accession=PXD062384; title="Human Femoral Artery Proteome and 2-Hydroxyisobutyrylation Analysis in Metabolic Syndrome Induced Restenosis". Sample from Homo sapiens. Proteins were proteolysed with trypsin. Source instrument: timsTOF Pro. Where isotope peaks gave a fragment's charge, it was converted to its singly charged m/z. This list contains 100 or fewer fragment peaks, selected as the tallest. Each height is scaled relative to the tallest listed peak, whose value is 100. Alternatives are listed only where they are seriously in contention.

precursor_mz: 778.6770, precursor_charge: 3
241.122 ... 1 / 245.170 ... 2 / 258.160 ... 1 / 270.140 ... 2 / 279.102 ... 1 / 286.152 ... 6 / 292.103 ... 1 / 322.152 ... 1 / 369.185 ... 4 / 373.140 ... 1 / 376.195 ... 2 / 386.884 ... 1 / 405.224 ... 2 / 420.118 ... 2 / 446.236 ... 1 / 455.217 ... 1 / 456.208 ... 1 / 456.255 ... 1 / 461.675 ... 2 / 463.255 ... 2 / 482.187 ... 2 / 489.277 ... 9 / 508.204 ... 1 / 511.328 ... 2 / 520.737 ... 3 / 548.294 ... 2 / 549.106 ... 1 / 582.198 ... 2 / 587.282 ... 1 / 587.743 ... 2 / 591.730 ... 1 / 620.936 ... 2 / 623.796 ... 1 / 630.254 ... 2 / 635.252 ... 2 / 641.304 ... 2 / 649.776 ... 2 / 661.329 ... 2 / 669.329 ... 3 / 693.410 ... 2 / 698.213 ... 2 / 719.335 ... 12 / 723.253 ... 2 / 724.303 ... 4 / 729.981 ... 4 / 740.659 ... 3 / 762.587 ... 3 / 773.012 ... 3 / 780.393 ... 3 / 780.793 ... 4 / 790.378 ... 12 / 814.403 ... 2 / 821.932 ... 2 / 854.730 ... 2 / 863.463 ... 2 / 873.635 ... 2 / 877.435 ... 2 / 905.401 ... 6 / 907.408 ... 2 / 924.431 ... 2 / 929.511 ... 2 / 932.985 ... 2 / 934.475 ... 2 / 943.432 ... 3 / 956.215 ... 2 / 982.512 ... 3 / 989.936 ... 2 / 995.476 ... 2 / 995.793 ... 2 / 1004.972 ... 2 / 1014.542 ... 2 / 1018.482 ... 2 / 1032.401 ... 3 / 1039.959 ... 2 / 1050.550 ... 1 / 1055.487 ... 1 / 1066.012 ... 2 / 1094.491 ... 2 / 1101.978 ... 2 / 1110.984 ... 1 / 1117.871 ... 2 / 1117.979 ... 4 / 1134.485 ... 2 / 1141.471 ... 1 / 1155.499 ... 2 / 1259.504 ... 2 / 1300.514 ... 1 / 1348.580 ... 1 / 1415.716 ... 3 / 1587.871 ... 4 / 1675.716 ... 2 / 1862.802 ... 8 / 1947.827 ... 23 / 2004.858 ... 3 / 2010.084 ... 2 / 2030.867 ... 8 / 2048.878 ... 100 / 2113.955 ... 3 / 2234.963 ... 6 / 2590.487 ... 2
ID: VWTSGQVEEYDLDADDINSR plus a sodium ion in place of a proton (+21.982 Da), site not determined
ID confidence: 90%
Other contenders: none in contention
From protein: Aquaporin-1 (AQP1, P29972) | Species: Homo sapiens | Precursor neutral mass: 2333.009 Da
Labelled peaks: a2 = 258.160; b2 = 286.152; y3 = 376.195; y4 = 489.277; y5-17 = 587.282; b6-18 = 641.304; y6 = 719.335; y12(2+) = 724.303; precursor-17(3+) = 773.012; y7 = 790.378; y8 = 905.401; y9 = 1018.482; y19(2+) = 1117.979; y10 = 1155.499; y14 = 1675.716; y17 = 1947.827; y18-18 = 2030.867; y18 = 2048.878; y19 = 2234.963